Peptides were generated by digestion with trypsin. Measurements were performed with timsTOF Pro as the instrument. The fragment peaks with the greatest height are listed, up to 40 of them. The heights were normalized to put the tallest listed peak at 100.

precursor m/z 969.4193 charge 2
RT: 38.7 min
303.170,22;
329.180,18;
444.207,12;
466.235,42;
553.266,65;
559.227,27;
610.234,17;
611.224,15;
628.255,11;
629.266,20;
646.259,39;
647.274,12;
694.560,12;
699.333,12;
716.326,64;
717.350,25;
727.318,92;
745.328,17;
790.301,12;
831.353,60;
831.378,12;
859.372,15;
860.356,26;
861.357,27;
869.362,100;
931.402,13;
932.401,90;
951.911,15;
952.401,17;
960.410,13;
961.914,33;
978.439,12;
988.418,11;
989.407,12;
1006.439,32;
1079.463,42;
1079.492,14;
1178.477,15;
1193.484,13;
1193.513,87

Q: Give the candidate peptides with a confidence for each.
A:
  SIQDDSVNFTDYSYQR - 99%

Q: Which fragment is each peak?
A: y14^2+ 869.362, b7-H2O 727.318, y7 932.401, y9 1193.513, y4 553.266, y5 716.326, y6 831.353, y8 1079.463, y3 466.235, b6 646.259, b9 1006.439, b5 559.227, y14-H2O^2+ 860.356, y2 303.170, b3 329.180, b7 745.328, b8 859.372, p-H2O^2+ 960.410, a8 831.378, b4 444.207, b9-NH3 989.407, a9 978.439, b6-H2O 628.255, b9-H2O 988.418

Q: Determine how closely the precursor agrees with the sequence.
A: theoretical_mz=969.4292; error=-10.2 ppm.

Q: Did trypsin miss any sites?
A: The peptide contains none.

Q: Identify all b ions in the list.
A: b3, b4, b5, b6, b7, b8 and b9.